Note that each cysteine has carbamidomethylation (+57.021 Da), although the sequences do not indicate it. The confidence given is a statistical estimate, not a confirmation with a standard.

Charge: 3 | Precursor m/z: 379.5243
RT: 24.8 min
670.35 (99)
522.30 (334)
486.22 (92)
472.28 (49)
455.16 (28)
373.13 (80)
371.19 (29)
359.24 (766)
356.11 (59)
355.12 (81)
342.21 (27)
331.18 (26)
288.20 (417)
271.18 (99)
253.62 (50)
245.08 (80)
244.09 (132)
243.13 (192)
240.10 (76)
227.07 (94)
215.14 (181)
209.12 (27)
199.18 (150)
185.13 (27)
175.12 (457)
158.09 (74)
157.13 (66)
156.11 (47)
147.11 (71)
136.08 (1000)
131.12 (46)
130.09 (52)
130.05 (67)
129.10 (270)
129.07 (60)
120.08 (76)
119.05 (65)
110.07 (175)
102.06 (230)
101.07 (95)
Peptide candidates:
* LEQDEYALR (prob. 0.99)
PTMs: none
Precursor mass error: +0.1 ppm
Order taken from the database: L1-E2
Ions assigned: Y immonium = 136.08, y3 = 359.24, y1 = 175.12, y2 = 288.20, y4 = 522.30, E immonium = 102.06, b2 = 243.13, a2 = 215.14, int QD = 244.09, y2-NH3 = 271.18, Q immonium = 101.07, int DE-H2O = 227.07, b4 = 486.22, int EQD-H2O = 355.12, int DE = 245.08, int EQD = 373.13, y1-NH3 = 158.09, int AL-CO = 157.13, b3 = 371.19, y3-NH3 = 342.21, int AL = 185.13

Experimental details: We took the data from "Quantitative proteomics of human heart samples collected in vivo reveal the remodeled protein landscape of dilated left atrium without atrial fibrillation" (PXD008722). Source organism: Homo sapiens. Sample conditions: material: right atrium biopsy; clinical group: mitral valve regurgitation; fraction: 10. Digestion protease: trypsin. Fragmentation: HCD; instrument: Q Exactive.